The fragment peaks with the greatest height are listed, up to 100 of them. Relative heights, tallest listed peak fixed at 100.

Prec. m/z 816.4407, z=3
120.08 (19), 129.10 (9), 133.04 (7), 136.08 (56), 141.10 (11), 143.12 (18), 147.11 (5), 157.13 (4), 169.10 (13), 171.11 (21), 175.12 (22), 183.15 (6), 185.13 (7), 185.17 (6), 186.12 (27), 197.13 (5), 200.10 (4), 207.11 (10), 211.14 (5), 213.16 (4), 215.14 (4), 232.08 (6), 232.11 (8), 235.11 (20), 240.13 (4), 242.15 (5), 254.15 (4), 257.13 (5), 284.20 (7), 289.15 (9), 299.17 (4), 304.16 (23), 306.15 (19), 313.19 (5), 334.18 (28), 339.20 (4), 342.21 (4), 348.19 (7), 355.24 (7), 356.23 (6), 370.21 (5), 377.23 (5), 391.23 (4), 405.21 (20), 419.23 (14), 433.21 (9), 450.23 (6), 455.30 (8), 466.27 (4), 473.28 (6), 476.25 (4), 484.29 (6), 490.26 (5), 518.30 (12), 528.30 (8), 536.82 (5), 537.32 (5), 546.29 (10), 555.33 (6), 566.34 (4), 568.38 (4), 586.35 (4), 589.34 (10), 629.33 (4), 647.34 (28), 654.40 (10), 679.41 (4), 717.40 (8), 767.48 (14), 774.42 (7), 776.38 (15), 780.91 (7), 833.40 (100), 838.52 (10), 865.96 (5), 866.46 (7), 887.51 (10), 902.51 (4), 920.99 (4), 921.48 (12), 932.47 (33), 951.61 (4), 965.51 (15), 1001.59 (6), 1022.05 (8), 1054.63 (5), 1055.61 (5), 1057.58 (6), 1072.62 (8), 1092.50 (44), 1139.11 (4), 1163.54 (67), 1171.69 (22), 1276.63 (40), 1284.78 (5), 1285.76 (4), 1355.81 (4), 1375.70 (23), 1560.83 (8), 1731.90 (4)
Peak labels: 133.04 = immonium C(cam), 136.08 = immonium Y, 143.12 = a2, 157.13 = internal-AL-CO, 171.11 = b2, 175.12 = y1, 185.13 = internal-AL, 185.17 = internal-VI-CO, 197.13 = internal-TL-H2O, 200.10 = internal-AQ, 207.11 = internal-AY-CO, 213.16 = internal-VI, 215.14 = internal-TL, 232.08 = internal-AC[+57.0215], 235.11 = internal-AY, 257.13 = internal-AQG, 284.20 = internal-VIA, 299.17 = internal-QGL, 304.16 = y2, 306.15 = internal-AYA, 313.19 = internal-LAQ, 334.18 = b3, 348.19 = internal-YAL, 356.23 = internal-GLK[+57.0215], 370.21 = internal-LAQG, 405.21 = b4, 419.23 = internal-AYAL, 433.21 = y3, 455.30 = internal-GLK[+57.0215]V, 484.29 = internal-QGLK[+57.0215], 518.30 = b5, 528.30 = b10-NH3++, 536.82 = b10++, 537.32 = b10++ 13C, 546.29 = y4, 586.35 = b11++, 589.34 = b6, 629.33 = y5-H2O, 647.34 = y5, 717.40 = b7, 774.42 = b8, 776.38 = y6, 780.91 = y13++, 833.40 = y7, 865.96 = y15++, 866.46 = y15++ 13C, 887.51 = b9, 920.99 = y16-H2O++, 921.48 = y16-NH3++, 932.47 = y8, 965.51 = y17++, 1022.05 = y18++, 1057.58 = y19++, 1072.62 = b10, 1092.50 = y9, 1139.11 = y20++, 1163.54 = y10, 1171.69 = b11, 1276.63 = y11, 1284.78 = b12, 1355.81 = b13, 1375.70 = y12, 1560.83 = y13
Possible sequences:
1. VAYALAQGLK[+57.0215]VIAC[+57.0215]VGETLEER: probable, 90%
Formula: C107H179N29O34S
Intensity explained: 78%
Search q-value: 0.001
Source protein: Triosephosphate isomerase, cytosolic (CTIMC, P48491)
Taxon: Arabidopsis thaliana
Order not fixed by the main ion series: V1-A2

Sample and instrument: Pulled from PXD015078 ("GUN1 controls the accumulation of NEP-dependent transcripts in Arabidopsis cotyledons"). Taxonomy: Arabidopsis thaliana. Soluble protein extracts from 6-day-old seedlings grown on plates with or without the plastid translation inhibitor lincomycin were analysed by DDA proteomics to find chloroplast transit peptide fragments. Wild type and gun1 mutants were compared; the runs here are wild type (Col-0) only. Recorded for this sample: strain: Col-0; genotype: wild type; material: seedlings (cotyledons); treatment: none (no lincomycin); time: 6 days after sowing; extract: soluble protein fraction. Cleavage enzyme: trypsin. Acquisition was done on Q Exactive.